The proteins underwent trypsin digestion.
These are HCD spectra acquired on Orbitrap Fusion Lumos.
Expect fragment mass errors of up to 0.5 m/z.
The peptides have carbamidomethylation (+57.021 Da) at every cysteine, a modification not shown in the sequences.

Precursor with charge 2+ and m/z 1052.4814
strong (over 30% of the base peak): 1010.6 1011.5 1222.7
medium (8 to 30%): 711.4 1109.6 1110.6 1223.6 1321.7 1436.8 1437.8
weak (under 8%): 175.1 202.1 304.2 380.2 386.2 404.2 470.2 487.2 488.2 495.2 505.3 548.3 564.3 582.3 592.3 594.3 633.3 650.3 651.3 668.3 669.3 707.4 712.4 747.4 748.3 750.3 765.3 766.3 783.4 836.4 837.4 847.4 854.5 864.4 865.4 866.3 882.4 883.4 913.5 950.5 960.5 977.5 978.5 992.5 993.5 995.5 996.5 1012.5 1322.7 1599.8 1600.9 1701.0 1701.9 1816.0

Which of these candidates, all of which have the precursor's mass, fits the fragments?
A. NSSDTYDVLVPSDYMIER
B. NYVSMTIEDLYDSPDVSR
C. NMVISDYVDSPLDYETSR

Which one? A, NSSDTYDVLVPSDYMIER. b and y ions that find a matching peak: 20 for A, 4 for B and 3 for C.

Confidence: very strong, 99%
Peak identities: 175.1 y1; 202.1 b2; 304.2 y2; 386.2 b4-18; 404.2 b4; 487.2 b5-18; 505.3 b5; 548.3 y4; 650.3 b6-18; 651.3 b6-17; 668.3 b6; 711.4 y5; 712.4 y5 isotope; 765.3 b7-18; 766.3 b7-17; 783.4 b7; 864.4 b8-18; 865.4 b8-17; 866.3 b8-17 isotope; 882.4 b8; 883.4 b8 isotope; 913.5 y7; 977.5 b9-18; 978.5 b9-17; 992.5 y8-18; 993.5 y8-17; 995.5 b9; 996.5 b9 isotope; 1010.6 y8; 1011.5 y8 isotope; 1109.6 y9; 1110.6 y9 isotope; 1222.7 y10; 1223.6 y10 isotope; 1321.7 y11; 1322.7 y11 isotope; 1436.8 y12; 1437.8 y12 isotope; 1599.8 y13; 1600.9 y13 isotope; 1701.0 y14; 1701.9 y14 isotope